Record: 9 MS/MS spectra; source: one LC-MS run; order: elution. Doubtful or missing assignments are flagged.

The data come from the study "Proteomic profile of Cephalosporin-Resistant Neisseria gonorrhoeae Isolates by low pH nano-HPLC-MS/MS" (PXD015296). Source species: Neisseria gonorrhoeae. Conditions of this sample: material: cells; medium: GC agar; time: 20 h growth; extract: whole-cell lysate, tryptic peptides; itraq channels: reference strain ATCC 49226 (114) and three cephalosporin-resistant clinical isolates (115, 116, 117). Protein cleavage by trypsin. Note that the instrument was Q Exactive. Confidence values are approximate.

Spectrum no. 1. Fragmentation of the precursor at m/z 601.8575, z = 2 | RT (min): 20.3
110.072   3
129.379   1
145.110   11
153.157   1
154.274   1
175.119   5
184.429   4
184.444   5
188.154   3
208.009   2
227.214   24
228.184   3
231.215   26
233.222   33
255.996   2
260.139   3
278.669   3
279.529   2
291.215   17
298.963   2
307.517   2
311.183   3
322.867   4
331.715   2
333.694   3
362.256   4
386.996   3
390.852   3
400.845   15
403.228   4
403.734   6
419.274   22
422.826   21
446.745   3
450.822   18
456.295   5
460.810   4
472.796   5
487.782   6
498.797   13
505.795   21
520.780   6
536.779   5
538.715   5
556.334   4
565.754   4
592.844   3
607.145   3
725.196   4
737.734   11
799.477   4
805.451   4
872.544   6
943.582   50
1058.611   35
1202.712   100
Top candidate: (+144.10)-DASGK(+144.10)PALR, 45%
Assignments:
145.110	intact tag
175.119	y1
260.139	b1
456.295	y4
505.795	b8-H2O^2+
872.544	y7
943.582	y8
1202.712	parent

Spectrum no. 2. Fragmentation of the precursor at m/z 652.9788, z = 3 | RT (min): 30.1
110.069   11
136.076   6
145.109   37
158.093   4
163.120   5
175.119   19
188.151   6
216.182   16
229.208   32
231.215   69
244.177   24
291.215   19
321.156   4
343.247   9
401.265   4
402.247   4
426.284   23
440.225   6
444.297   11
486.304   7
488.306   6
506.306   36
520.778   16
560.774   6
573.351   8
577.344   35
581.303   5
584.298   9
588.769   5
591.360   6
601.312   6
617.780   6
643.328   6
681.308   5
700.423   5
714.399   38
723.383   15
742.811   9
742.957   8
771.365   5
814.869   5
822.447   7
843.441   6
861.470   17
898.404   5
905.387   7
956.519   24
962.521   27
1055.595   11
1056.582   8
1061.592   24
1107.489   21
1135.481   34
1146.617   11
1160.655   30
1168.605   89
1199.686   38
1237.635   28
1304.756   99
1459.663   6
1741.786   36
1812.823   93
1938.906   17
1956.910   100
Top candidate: no reliable match
Seems to contain ions of: (+144.10)-VVTFHASQK(+144.10) (2+, m/z 652.88): y1 291.215, b2 343.247, b3 444.297, y3 506.306, y4 577.344, b4 591.360, y5 714.399, y6 861.470, y7 962.521, y8 1061.592

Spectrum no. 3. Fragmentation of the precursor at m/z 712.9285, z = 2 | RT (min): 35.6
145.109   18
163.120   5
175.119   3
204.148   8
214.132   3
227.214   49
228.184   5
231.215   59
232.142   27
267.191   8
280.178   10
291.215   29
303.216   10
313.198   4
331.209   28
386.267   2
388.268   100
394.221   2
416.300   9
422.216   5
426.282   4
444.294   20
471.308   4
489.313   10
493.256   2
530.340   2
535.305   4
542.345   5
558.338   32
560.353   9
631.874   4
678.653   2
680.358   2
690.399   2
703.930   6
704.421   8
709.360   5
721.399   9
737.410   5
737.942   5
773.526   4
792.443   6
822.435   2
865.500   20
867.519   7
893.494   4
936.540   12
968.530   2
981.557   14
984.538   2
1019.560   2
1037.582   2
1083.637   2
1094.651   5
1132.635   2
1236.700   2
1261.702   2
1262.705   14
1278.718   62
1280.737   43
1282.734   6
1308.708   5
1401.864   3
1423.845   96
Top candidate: (+144.10)-VAK(+144.10)TM(+15.99)TTPK(+144.10), 40%
Assignments:
145.109	intact tag
291.215	y1
388.268	y2
471.308	y3-H2O
489.313	y3
703.930	parent-H2O^2+
704.421	parent-NH3^2+
737.410	y5
936.540	b6
1019.560	b7-H2O
1037.582	b7

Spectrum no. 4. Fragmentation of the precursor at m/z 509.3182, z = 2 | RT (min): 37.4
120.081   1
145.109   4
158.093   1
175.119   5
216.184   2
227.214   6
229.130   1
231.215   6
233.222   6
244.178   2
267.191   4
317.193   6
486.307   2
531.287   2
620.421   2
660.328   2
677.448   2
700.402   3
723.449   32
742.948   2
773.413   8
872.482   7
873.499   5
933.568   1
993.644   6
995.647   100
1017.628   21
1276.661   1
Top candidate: not identified
Seems to contain ions of: (+144.10)-VLEVDAAR (2+, m/z 508.80): y1 175.119, y3 317.193, b3 486.307, y5 531.287, y6 660.328, b5 700.402, y7 773.413

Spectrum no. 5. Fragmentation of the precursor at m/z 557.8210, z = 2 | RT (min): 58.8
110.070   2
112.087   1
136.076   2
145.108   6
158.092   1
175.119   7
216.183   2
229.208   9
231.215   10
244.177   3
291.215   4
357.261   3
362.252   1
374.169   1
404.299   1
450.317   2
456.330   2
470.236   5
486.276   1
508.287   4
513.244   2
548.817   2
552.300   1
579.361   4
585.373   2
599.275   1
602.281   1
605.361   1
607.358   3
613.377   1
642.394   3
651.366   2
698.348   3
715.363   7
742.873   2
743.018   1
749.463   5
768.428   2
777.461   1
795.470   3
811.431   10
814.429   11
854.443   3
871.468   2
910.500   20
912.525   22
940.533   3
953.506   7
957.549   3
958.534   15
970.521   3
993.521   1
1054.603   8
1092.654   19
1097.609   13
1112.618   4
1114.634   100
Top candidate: not identified

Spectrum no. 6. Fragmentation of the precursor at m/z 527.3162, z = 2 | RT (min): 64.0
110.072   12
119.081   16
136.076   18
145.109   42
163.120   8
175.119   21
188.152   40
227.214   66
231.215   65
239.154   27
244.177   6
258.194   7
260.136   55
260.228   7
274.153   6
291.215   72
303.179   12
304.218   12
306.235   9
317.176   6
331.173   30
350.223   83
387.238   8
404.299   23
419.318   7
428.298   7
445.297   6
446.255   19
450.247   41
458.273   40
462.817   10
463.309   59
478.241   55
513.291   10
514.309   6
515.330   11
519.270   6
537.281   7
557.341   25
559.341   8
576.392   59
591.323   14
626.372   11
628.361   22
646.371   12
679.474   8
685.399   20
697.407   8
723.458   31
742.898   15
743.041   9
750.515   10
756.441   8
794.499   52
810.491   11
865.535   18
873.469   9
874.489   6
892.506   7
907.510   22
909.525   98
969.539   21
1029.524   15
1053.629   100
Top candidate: none found

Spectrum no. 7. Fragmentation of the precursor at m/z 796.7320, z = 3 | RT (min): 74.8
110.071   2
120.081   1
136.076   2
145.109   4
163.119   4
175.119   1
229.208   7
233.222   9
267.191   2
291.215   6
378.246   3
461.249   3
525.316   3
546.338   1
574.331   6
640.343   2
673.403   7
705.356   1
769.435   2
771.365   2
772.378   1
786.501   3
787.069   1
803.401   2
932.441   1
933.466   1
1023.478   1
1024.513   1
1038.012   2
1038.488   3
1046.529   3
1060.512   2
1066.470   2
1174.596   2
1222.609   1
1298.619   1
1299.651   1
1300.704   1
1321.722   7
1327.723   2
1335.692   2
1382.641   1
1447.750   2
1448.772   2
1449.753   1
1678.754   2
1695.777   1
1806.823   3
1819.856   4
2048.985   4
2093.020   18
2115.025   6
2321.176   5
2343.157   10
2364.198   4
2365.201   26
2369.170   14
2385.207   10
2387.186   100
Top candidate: no confident match

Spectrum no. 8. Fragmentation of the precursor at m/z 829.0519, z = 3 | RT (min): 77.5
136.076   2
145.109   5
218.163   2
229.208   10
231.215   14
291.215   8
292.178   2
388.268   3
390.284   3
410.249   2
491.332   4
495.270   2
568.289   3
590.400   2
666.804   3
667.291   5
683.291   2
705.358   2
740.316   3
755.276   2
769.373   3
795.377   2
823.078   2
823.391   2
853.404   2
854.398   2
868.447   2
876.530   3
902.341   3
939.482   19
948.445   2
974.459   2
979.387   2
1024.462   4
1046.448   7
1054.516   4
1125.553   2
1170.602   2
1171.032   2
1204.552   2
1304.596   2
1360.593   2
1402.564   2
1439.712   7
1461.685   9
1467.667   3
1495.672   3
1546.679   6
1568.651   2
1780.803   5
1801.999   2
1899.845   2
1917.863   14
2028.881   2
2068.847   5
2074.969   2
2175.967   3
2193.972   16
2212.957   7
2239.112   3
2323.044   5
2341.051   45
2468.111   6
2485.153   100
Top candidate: unassigned

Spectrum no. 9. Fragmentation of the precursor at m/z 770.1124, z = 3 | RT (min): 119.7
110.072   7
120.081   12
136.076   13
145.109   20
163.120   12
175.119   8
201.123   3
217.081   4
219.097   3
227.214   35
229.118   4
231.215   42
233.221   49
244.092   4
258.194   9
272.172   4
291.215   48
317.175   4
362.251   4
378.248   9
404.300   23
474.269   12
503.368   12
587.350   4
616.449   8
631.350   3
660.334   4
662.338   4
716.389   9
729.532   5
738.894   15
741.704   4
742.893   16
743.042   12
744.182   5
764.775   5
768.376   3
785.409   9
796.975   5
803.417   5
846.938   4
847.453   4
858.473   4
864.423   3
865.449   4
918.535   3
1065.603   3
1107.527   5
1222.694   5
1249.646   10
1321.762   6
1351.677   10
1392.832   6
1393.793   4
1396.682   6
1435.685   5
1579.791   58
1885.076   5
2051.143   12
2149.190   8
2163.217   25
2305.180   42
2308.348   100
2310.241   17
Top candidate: no reliable match